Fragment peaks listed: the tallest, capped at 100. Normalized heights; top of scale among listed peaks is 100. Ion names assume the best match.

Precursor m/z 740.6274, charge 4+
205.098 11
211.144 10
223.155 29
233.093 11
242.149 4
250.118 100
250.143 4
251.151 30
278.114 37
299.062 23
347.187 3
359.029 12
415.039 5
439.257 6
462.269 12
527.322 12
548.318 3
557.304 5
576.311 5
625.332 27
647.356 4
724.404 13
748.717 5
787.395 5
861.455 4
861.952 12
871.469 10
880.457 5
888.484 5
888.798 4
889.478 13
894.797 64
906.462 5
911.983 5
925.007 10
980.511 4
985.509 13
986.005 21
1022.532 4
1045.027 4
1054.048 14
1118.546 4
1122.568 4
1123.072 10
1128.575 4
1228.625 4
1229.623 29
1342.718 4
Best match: unidentified

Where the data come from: This sample is of Caulobacter vibrioides origin. The sample: strain: NA1000 derivative; material: cells; extract: anti-FLAG co-immunoprecipitation after formaldehyde crosslinking. Digestion: trypsin. MS2 spectra: HCD, acquired on Q Exactive Plus.